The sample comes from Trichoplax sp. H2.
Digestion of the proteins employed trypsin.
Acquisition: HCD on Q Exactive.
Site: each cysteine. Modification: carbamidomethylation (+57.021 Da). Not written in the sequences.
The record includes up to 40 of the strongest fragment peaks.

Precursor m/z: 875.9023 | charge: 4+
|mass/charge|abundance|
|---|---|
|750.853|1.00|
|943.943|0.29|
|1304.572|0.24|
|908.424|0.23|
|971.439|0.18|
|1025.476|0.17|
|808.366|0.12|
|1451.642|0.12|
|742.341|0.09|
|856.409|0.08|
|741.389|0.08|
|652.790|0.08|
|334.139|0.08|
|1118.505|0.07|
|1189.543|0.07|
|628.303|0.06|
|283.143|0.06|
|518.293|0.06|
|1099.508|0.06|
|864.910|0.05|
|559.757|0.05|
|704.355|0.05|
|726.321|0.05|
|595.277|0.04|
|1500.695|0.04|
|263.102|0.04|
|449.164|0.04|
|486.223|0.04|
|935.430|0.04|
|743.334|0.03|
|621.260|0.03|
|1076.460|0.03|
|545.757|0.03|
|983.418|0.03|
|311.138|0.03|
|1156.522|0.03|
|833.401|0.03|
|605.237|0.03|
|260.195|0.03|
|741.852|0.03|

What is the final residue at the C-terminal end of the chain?
It is lysine (K).

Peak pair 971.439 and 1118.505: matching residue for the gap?
The residue matching the gap of 147.066 is phenylalanine (F), residue mass 147.068.

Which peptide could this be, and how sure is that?
DIRDQLDDFADFYASLDPGNRNEEGESGNLK, almost certain

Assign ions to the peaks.
  260.20 y2
  518.29 y5
  704.36 y7
  833.40 y8
  1500.70 y14
  750.85 y14++
  808.37 y15++
  864.91 y16++
  908.42 y17++
  943.94 y18++
  1025.48 y19++
  1156.52 y21++
  628.30 b5
  741.39 b6
  856.41 b7
  971.44 b8
  486.22 b8++
  1118.51 b9
  559.76 b9++
  1189.54 b10
  595.28 b10++
  1304.57 b11
  652.79 b11++
  1451.64 b12
  726.32 b12++
  741.85 y14-H2O++
  742.34 y14-NH3++
  935.43 y18-NH3++
  263.10 internal DF
  283.14 internal FY-CO
  311.14 internal FY
  334.14 internal DFA
  449.16 internal DDFA

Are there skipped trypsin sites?
2 skipped, after R3 and R21.

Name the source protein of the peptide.
Transcriptional activator protein Pur-alpha (TRIADDRAFT_51711, B3RKP5, Trichoplax adhaerens), residues 108 to 138.

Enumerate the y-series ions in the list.
y2, y5, y7, y8, y14, y15, y16, y17, y18, y19 and y21.